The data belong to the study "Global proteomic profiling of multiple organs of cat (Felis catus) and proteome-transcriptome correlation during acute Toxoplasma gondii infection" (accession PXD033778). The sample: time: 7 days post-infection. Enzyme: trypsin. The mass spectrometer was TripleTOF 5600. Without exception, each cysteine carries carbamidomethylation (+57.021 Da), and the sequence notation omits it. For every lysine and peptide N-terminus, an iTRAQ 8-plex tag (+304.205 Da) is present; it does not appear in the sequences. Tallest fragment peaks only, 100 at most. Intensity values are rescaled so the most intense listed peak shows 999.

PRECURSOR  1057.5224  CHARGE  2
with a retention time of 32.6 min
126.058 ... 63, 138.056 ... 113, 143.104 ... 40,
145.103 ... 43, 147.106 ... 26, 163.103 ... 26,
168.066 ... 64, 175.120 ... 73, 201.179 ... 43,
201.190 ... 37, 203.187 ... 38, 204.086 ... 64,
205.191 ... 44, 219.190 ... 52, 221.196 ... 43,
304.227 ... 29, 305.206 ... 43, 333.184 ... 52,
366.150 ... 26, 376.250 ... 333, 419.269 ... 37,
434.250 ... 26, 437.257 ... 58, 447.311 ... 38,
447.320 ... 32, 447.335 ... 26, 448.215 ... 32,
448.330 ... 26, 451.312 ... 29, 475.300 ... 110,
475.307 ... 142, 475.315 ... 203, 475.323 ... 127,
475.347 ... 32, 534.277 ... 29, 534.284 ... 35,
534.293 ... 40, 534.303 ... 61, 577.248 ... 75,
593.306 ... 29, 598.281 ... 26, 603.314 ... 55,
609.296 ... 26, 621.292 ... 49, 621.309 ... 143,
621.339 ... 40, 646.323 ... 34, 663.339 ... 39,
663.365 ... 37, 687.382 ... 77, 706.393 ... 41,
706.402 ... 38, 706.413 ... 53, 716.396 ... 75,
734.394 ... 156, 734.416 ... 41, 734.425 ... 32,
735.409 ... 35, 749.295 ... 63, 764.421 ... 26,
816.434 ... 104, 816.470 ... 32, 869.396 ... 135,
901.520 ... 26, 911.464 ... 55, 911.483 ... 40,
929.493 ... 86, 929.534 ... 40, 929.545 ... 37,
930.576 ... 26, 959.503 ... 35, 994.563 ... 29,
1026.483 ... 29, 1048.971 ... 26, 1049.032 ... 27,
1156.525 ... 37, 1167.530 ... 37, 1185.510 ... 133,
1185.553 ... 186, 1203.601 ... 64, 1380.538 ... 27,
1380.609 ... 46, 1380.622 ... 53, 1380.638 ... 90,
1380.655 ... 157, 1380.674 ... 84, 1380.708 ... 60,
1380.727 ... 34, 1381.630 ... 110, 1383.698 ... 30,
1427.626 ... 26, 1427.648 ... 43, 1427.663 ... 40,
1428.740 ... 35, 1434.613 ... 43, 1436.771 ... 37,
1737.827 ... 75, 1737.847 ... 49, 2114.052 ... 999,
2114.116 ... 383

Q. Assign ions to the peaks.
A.
| m/z | ion |
|---|---|
| 175.120 | y1 |
| 437.257 | y3 |
| 663.339 | y5 |
| 911.464 | y7 |
| 1026.483 | y8 |
| 1380.638 | y11 |
| 534.284 | b2 |
| 621.309 | b3 |
| 734.394 | b4 |
| 959.503 | b6 |
| 1203.601 | b8 |
| 646.323 | y5-NH3 |
| 603.314 | b3-H2O |
| 716.396 | b4-H2O |
| 1185.553 | b8-H2O |
| 706.402 | a4 |

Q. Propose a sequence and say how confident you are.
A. NDSIPQEDFTPEVYR - firm, 99%